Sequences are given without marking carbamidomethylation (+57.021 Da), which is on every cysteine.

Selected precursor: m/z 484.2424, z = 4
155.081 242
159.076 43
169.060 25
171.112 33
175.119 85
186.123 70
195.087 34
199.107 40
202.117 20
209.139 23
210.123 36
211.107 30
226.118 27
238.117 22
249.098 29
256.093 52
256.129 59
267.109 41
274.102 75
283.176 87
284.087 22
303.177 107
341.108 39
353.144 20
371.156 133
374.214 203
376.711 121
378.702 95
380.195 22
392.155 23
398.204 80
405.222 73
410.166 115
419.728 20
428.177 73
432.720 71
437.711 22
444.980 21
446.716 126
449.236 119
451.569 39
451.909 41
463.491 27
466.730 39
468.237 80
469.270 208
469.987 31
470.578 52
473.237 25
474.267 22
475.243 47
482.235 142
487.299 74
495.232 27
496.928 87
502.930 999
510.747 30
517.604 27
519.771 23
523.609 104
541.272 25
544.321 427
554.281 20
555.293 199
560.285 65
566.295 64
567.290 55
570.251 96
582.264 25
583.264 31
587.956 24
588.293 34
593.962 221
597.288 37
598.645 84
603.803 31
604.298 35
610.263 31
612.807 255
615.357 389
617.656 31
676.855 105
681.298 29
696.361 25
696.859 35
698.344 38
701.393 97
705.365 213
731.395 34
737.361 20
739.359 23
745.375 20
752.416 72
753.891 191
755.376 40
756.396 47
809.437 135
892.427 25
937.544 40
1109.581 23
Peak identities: {"b2": 155.081, "int TG": 159.076, "int GL": 171.112, "y1": 175.119, "int GK": 186.123, "int GH": 195.087, "int PT": 199.107, "b3-18": 238.117, "int TGD-18": 256.093, "b3": 256.129, "int TGD": 274.102, "int PGK": 283.176, "y3": 303.177, "int PTGD": 371.156, "y4": 374.214, "y8^2+": 376.711, "int DPGK": 398.204, "y9^2+": 405.222, "b5-18": 410.166, "b5": 428.177, "y14^3+": 451.569, "y10^2+": 469.270, "y20^4+": 469.987, "y15^3+": 470.578, "y5": 487.299, "y16^3+": 502.930, "y17^3+": 541.272, "y6": 544.321, "y12^2+": 555.293, "y18^3+": 560.285, "int PGKN[Deamidated]GD": 570.251, "b13-17^2+": 583.264, "y19^3+": 593.962, "y13-18^2+": 603.803, "y13-17^2+": 604.298, "y13^2+": 612.807, "y7": 615.357, "y14^2+": 676.855, "y15-18^2+": 696.361, "y15-17^2+": 696.859, "y15^2+": 705.365, "y16-17^2+": 745.375, "y8": 752.416, "y16^2+": 753.891, "y9": 809.437, "y12": 1109.581}
Shortlist: {"GPTGDPGKN[Deamidated]GDKGHAGLAGAR": 0.99}
Elemental formula: C79H128N28O29
Calculated monoisotopic mass: 1932.9402 Da
Precursor error: +0.2 ppm
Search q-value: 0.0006
Taxon: Homo sapiens
Observed mass: 1932.940 Da
Order not fixed by the main ion series: G10-D11, G19-A20

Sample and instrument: The biological source of the sample is Homo sapiens. Experimental condition: material: healthy skin; clinical group: healthy volunteer. Digestion protease: trypsin. These are HCD spectra acquired on Q Exactive.